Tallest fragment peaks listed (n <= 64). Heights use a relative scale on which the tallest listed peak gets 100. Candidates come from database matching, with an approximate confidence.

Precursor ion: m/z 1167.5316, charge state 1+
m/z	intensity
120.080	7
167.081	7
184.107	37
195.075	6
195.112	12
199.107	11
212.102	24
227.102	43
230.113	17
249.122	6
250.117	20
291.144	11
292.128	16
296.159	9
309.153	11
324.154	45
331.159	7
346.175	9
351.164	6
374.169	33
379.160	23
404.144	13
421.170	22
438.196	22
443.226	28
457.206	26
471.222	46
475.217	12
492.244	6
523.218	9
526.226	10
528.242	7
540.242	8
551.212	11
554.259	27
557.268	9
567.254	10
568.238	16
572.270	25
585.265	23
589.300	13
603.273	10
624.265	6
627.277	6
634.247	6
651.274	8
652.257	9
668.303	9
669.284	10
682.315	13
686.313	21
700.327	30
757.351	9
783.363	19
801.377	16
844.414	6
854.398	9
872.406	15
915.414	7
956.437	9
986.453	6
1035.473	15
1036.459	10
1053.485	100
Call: NPPEFTQTAY [99%]
Modifications: none | Chemical formula: C53H74N12O18 | Calculated monoisotopic mass: 1166.5244 Da | Explained intensity: 52% | Observed mass: 1166.524 Da | Order taken from the database: Q7-T8
Identified fragments: 956.437 -> y8, 1053.485 -> y9, 212.102 -> b2, 309.153 -> b3, 438.196 -> b4, 585.265 -> b5, 686.313 -> b6, 915.414 -> b8, 986.453 -> b9, 1035.473 -> y9-H2O, 1036.459 -> y9-NH3, 567.254 -> b5-H2O, 568.238 -> b5-NH3, 668.303 -> b6-H2O, 669.284 -> b6-NH3, 184.107 -> a2, 557.268 -> a5, 324.154 -> internal PPE, 331.159 -> internal TQT, 374.169 -> internal PEF, 471.222 -> internal PPEF, 475.217 -> internal PEFT, 572.270 -> internal PPEFT, 603.273 -> internal PEFTQ, 700.327 -> internal PPEFTQ, 120.080 -> immonium F

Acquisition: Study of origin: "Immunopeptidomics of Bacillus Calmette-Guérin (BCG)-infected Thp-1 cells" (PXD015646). No enzymatic digestion preceded the measurement of these peptides. Measurements were performed with Orbitrap Fusion Lumos as the instrument.